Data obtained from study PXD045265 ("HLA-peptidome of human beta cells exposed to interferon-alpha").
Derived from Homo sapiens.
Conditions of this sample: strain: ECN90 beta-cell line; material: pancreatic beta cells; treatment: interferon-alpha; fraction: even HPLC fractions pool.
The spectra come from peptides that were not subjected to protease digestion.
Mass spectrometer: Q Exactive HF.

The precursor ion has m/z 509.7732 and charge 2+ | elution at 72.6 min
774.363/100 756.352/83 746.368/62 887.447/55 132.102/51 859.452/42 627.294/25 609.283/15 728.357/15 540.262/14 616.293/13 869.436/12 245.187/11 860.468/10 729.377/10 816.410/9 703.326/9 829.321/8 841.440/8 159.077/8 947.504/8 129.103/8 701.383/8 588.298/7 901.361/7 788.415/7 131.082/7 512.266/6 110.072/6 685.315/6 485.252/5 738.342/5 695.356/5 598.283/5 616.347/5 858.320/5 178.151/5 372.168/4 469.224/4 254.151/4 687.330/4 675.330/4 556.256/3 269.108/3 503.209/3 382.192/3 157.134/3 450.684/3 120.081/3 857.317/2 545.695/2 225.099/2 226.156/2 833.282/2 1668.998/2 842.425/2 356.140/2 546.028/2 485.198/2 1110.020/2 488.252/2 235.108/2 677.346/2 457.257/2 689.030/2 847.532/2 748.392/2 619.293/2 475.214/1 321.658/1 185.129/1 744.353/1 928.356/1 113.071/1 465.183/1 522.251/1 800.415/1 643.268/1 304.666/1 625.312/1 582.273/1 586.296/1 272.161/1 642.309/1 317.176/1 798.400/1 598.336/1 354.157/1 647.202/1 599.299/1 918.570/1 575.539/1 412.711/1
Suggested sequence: ASLMHSFIL (confidence 99%)
Modifications: none
Formula: C47H75N11O12S
Monoisotopic mass: 1017.5317 Da
Matched intensity: 74%
Backbone bonds with an ion: 8 of 8
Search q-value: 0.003
Protein: Dynein light chain roadblock-type 1 (DYNLRB1, Q9NP97)
Location: 43-51
Taxon: Homo sapiens
Residues whose order the peaks leave open: none
Assigned peaks:
774.36: b7
756.35: b7-H2O
746.37: a7
887.45: b8
132.10: y1
859.45: a8
627.29: b6
609.28: b6-H2O
540.26: b5
869.44: b8-H2O
245.19: y2
860.47: y7
729.38: y6-H2O
159.08: b2
947.50: y8
131.08: a2
512.27: a5
110.07: Imm-H
485.25: internal HSFI
616.35: y5
372.17: internal HSF
469.22: internal SLMH
254.15: b3-H2O
269.11: internal MH
503.21: internal MHSF
382.19: internal LMH
120.08: Imm-F
225.10: internal HS
356.14: internal MHS
235.11: internal SF
522.25: b5-H2O
272.16: b3
598.34: y5-H2O
354.16: internal HSF-H2O
599.30: a6